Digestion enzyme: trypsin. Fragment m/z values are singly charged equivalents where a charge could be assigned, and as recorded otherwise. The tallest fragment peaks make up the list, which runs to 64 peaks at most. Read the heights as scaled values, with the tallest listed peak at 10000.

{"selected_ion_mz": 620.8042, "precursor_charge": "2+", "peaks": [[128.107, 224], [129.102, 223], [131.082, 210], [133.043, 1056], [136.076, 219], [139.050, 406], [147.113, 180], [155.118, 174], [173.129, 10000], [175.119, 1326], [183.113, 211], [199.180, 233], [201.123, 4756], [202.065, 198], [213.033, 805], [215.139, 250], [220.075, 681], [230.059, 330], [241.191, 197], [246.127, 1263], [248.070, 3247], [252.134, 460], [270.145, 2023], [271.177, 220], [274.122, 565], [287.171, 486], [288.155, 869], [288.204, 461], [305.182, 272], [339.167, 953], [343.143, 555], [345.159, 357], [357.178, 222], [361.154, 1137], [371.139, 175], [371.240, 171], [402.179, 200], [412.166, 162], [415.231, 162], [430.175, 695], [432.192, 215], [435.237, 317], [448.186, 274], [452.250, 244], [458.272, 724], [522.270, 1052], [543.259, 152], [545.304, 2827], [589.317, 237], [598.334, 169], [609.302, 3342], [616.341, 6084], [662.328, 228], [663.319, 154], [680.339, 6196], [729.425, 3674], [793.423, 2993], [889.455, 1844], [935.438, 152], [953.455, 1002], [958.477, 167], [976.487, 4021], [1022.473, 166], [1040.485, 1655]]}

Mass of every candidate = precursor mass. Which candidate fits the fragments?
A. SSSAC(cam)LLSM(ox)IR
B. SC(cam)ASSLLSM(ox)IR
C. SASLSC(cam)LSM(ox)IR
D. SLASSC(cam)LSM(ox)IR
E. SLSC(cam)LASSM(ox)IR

E, peptide SLSC(cam)LASSM(ox)IR.

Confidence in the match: 99%
Labelled peaks: 133.043 -> imm(C(cam)), 173.129 -> a2, 175.119 -> y1, 183.113 -> b2-H2O, 201.123 -> b2, 220.075 -> internal SC(cam)-CO, 230.059 -> internal SC(cam)-H2O, 246.127 -> internal C(cam)L-CO, 248.070 -> internal SC(cam), 270.145 -> b3-H2O, 271.177 -> y2-NH3, 274.122 -> internal C(cam)L, 288.155 -> b3, 288.204 -> y2, 343.143 -> internal LSC(cam)-H2O, 345.159 -> internal C(cam)LA, 361.154 -> internal LSC(cam), 371.240 -> y3-CH4SO, 430.175 -> b4-H2O, 432.192 -> internal SC(cam)LA, 435.237 -> y3, 448.186 -> b4, 458.272 -> y4-CH4SO, 522.270 -> y4, 543.259 -> b5-H2O, 545.304 -> y5-CH4SO, 609.302 -> y5, 616.341 -> y6-CH4SO, 662.328 -> y6-H2O, 663.319 -> y6-NH3, 680.339 -> y6, 729.425 -> y7-CH4SO, 793.423 -> y7, 889.455 -> y8-CH4SO, 935.438 -> y8-H2O, 953.455 -> y8, 976.487 -> y9-CH4SO, 1022.473 -> y9-H2O, 1040.485 -> y9